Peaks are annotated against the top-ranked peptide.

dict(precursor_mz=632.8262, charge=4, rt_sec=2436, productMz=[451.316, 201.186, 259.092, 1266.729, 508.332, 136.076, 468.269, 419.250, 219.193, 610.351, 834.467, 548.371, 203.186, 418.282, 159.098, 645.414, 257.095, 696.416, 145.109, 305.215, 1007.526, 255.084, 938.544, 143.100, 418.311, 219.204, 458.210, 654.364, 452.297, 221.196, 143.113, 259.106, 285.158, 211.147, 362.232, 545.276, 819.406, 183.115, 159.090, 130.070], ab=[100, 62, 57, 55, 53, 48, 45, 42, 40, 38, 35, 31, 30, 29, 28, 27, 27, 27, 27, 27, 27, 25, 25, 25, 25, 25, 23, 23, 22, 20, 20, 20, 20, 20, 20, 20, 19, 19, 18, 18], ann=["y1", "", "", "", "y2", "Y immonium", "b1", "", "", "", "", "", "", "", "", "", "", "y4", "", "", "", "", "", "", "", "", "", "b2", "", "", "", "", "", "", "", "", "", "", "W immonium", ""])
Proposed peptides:
#1 (+304.21)-YWDTETGQVISTFSTGK(+304.21) (90%)
Formula: C100[13C]14H174N26[15N]2O36 | Calculated monoisotopic mass: 2527.3056 Da | Mass error: -11.8 ppm | Matched intensity: 25% | Bonds covered: 5 of 16 | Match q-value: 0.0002 | Order not fixed by the main ion series: D3-F13, S14-T15

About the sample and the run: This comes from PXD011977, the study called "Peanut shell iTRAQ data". The sample material stems from Arachis hypogaea. The sample: run type: fraction series; material: shell; extract: high-pH reversed-phase peptide fraction; itraq channels: mixed treatment conditions. The sample was digested using trypsin. Tandem mass spectra were obtained on TripleTOF 5600.